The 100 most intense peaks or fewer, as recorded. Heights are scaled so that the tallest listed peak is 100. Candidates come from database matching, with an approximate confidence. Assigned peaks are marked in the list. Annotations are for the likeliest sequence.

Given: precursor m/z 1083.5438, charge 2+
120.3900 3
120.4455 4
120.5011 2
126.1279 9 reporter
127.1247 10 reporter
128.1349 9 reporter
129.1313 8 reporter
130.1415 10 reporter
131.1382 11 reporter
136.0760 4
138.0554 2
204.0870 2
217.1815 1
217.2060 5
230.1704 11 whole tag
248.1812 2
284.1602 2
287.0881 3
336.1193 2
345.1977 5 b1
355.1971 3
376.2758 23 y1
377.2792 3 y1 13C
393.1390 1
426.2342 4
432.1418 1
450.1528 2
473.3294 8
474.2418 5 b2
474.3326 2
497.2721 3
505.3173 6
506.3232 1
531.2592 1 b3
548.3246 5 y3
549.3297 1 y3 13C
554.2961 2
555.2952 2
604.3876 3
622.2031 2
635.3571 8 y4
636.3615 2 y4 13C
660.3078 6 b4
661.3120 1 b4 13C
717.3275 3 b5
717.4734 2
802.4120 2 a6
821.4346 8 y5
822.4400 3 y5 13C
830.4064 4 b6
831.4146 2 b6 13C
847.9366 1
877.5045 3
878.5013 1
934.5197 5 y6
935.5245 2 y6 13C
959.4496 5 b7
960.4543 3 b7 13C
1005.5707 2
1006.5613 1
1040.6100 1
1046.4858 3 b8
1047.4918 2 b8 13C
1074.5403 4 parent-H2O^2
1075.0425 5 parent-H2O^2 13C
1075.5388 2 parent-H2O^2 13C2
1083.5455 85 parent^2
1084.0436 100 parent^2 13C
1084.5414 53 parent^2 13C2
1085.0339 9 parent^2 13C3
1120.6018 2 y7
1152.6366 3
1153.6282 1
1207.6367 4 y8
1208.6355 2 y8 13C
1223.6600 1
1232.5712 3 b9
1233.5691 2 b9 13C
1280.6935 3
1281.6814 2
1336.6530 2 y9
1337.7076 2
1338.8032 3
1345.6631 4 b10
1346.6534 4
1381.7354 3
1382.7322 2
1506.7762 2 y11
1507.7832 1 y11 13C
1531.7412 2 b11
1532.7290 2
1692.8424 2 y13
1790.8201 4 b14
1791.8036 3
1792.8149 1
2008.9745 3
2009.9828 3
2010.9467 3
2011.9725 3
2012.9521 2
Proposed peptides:
1) [TMT6plex]-DEGEGIESWLWSGDK[TMT6plex] 99%
Molecular formula: C91[13C]8H146N20[15N]2O32 | Precursor error: +2.2 ppm | Intensity explained: 78% | Cleavages seen: 13 of 14 | Protein match: G-protein coupled receptor-associated sorting protein 1 (Gprasp1, Q920R4) | Residues whose order the peaks leave open: G13-D14

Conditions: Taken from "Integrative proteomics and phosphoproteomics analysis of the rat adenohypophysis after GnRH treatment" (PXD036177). Sampled organism(s): Rattus norvegicus. Sample details: material: adenohypophysis; multiplexed conditions: negative control and GnRH (gonadorelin) treated. Protease used: trypsin. Acquired on Q Exactive HF with HCD.